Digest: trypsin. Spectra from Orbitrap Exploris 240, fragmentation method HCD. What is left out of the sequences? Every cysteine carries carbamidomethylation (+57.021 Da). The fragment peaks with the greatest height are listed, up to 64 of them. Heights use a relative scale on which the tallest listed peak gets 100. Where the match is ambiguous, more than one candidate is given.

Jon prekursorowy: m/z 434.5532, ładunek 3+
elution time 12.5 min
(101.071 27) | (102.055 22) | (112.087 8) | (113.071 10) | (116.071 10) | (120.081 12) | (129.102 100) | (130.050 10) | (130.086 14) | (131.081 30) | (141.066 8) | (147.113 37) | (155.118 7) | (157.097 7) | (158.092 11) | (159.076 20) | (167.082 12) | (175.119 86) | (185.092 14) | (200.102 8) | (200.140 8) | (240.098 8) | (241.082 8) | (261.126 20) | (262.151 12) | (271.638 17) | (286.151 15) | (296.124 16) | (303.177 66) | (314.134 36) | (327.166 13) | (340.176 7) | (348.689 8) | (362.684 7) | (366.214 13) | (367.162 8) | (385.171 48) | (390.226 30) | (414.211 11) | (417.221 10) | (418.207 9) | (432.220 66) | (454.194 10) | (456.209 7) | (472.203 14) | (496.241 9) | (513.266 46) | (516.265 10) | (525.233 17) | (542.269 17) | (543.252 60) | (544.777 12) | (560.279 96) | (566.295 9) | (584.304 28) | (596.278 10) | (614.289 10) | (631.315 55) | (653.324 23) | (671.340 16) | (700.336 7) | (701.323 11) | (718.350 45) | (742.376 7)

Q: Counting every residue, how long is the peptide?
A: It contains 12 residues.

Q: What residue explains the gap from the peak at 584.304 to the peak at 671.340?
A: Gap: 87.036 | Match: serine (S) | Residue mass: 87.032

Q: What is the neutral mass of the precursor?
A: 1300.638 Da [(m/z − 1.00728) × 3].

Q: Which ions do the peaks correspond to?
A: 175.12 = y1, 303.18 = y2, 432.22 = y3, 560.28 = y4, 631.32 = y5, 718.35 = y6, 200.14 = b2, 513.27 = b5, 584.30 = b6, 671.34 = b7, 742.38 = b8, 158.09 = y1-NH3, 286.15 = y2-NH3, 414.21 = y3-H2O, 542.27 = y4-H2O, 543.25 = y4-NH3, 271.64 = y4-H2O^2+, 614.29 = y5-NH3, 700.34 = y6-H2O, 701.32 = y6-NH3, 366.21 = b4-H2O, 496.24 = b5-NH3, 566.30 = b6-H2O, 653.32 = b7-H2O, 327.17 = b7-H2O^2+, 362.68 = b8-H2O^2+, 131.08 = int(AS-CO), 141.07 = int(AS-H2O), 157.10 = int(PS-CO), 159.08 = int(AS), 167.08 = int(PS-H2O), 185.09 = int(PS), 200.10 = int(AQ), 296.12 = int(PSE-H2O), 314.13 = int(PSE), 385.17 = int(APSE), 472.20 = int(PSEAS), 101.07 = immonium Q, 102.06 = immonium E, 112.09 = immonium R-NH3

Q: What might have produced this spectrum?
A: KAPSEASAQEQR
Match confidence: almost certain, 99%

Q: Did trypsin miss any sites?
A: Number missed: 1, directly after K1.